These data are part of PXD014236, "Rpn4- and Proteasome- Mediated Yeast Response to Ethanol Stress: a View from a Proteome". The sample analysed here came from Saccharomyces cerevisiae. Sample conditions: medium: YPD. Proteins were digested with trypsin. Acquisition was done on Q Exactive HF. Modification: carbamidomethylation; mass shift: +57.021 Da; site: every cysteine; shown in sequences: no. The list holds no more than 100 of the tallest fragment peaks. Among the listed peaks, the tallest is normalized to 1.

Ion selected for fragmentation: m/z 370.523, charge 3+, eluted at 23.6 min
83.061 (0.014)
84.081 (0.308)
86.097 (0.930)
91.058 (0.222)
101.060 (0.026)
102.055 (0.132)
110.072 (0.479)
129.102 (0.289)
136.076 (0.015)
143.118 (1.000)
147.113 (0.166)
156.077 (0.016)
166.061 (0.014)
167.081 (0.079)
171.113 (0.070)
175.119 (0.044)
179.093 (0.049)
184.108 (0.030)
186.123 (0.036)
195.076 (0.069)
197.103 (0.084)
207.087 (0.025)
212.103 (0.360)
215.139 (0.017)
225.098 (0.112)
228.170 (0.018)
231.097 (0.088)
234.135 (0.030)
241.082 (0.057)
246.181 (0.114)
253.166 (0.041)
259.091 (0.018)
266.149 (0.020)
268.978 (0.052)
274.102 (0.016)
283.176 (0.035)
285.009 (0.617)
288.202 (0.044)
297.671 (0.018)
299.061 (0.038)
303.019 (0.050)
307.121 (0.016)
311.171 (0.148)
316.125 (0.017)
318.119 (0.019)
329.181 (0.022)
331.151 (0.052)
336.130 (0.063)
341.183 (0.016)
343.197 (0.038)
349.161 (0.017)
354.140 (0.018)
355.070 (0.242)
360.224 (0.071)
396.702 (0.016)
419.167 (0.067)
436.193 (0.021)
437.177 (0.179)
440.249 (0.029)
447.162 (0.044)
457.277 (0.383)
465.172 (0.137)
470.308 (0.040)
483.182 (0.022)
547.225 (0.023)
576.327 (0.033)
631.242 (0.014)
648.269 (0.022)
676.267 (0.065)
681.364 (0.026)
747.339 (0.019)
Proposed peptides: {"GLEESHPNVK": 0.99}
Formula: C47H76N14O17 | Bonds covered: 7 of 9 | Organism: Saccharomyces cerevisiae | Neutral mass: 1108.547 Da | Residues whose order the peaks leave open: G1-L2
Peak annotations:
  147.113 y1+
  246.181 y2+
  360.224 y3+
  457.277 y4+
  297.671 y5++
  681.364 y6+
  171.113 b2+
  129.102 y1-H2O+
  228.170 y2-H2O+
  343.197 y3-NH3+
  440.249 y4-NH3+
  396.702 y7-H2O++
  143.118 a2+
  184.108 PN-CO internal
  197.103 SH-CO internal
  207.087 SH-H2O internal
  212.103 PN internal
  225.098 SH internal
  231.097 EE-CO internal
  241.082 EE-H2O internal
  259.091 EE internal
  311.171 PNV internal
  336.130 ESH-H2O internal
  349.161 HPN internal
  354.140 ESH internal
  436.193 SHPN internal
  483.182 EESH internal
  84.081 Imm-K-NH3
  86.097 Imm-L/I
  102.055 Imm-E
  110.072 Imm-H